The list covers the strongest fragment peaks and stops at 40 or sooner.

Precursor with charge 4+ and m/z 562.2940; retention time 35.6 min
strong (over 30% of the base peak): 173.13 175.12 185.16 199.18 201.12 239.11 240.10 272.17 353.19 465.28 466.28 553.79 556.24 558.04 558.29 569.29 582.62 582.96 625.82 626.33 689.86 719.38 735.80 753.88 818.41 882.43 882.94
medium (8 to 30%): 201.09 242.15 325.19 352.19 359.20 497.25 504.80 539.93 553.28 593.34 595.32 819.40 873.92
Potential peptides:
- QQLLQEQQLREQEEYKR 0.99
Modifications: none
Elemental formula: C95H156N30O33
Explained intensity: 60%
Bonds covered: 10 of 16
Protein match: Mitogen-activated protein kinase kinase kinase kinase 4 (MAP4K4, O95819)
Residues: 373-389
Precursor neutral mass: 2245.147 Da
Residues whose order the peaks leave open: Q1-L3, R10-E13, Y15-K16
Interpreted peaks: 175.12: y1, 466.28: y3, 595.32: y4, 569.29: y8^2, 625.82: y9^2, 689.86: y10^2, 753.88: y11^2, 818.41: y12^2, 882.43: y13^2, 626.33: y14^3, 873.92: y13-NH3^2, 239.11: b2-H2O, 240.10: b2-NH3, 352.19: b3-H2O, 353.19: b3-NH3, 465.28: b4-H2O, 593.34: b5-H2O, 558.04: parent-NH3^4, 242.15: int. QL, 558.29: parent-NH3^4 M+1, 882.94: y13^2 M+1

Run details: The sample under study is from Homo sapiens. Experimental condition: strain: HEK293; material: cell lysate; extract: GFP-Trap affinity pull-down. Proteins were digested with trypsin. Fragmentation was carried out by HCD, with Q Exactive HF-X as the instrument.